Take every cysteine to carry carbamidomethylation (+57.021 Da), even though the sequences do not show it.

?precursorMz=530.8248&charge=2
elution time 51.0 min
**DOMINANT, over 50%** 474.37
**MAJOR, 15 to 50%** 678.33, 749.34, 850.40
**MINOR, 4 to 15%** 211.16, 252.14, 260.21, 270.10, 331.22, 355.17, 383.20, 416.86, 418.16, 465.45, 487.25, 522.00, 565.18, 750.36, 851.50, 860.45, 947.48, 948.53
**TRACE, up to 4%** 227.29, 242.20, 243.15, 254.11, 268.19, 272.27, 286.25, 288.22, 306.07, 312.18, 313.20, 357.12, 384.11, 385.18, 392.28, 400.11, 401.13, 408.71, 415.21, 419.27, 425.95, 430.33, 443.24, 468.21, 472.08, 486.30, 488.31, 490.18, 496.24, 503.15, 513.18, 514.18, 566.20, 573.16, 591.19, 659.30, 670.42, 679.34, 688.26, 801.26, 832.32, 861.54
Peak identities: 211.16 b2; 243.15 y2-17; 260.21 y2; 312.18 b3; 331.22 y3; 355.17 a4; 383.20 b4; 384.11 b4 M+1; 401.13 y4-17; 418.16 y4; 419.27 y4 M+1; 474.37 y9^2; 496.24 b5; 565.18 y5; 566.20 y5 M+1; 678.33 y6; 679.34 y6 M+1; 749.34 y7; 750.36 y7 M+1; 801.26 b8; 850.40 y8; 851.50 y8 M+1; 947.48 y9; 948.53 y9 M+1
Proposed peptide: LPTALFSALK (0.99)
Modified residues: none
Molecular formula: C51H85N11O13
Matched intensity: 74%
Bonds covered: 8 of 9

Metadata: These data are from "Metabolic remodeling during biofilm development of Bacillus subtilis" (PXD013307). This one is from Bacillus subtilis subsp. subtilis NCIB 3610 = ATCC 6051 = DSM 10. Conditions of this sample: strain: NCIB 3610; material: pellicle biofilm cells; time: 28 h. Proteins were digested with trypsin. Ion dissociation was performed by HCD. Fragment tolerance: 0.5 m/z.